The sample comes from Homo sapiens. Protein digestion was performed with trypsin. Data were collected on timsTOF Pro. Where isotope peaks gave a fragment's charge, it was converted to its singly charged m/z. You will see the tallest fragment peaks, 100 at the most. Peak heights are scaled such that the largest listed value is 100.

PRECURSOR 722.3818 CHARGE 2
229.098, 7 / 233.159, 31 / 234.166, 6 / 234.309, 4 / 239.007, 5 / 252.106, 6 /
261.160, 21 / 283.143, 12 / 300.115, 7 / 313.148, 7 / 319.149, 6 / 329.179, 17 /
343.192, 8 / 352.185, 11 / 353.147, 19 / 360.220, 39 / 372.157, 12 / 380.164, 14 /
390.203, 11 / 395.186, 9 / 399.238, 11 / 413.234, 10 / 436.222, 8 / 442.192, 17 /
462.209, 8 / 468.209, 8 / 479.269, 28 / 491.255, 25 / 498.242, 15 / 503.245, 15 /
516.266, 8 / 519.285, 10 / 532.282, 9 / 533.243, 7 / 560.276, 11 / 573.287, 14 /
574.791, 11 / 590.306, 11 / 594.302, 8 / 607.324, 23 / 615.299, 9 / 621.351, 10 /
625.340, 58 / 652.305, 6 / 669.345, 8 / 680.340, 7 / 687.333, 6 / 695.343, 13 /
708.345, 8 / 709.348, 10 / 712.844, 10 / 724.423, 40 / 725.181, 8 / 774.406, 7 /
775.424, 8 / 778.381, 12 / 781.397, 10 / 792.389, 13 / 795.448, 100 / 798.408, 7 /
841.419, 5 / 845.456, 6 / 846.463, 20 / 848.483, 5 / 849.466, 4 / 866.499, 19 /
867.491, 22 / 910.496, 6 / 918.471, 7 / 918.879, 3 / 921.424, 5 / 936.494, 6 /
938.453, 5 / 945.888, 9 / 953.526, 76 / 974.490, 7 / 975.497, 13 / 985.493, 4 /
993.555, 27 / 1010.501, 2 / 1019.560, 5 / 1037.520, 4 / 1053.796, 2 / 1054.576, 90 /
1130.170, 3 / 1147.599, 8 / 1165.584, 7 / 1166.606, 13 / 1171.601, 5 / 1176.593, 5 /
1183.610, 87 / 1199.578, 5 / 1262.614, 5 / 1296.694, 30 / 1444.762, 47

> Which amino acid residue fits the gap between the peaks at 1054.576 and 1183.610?
Gap 129.034: glutamate (E), residue mass 129.043.

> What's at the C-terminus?
Lysine, symbol K.

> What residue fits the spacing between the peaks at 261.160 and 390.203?
That is a gap of 129.043, so it matches glutamate (E) (residue mass 129.043).

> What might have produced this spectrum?
1. FIETSAAVQHNVK | very strong, 99%

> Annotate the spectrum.
261.160 b2
343.192 y3-17
360.220 y3
390.203 b3
491.255 b4
560.276 b5-18
625.340 y5
724.423 y6
795.448 y7
849.466 y8-17
866.499 y8
936.494 y9-17
953.526 y9
1037.520 y10-17
1054.576 y10
1165.584 y11-18
1183.610 y11
1296.694 y12

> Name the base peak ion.
m/z 795.448 is identified as y7, representing the last 7 residues (AVQHNVK), charge 1+.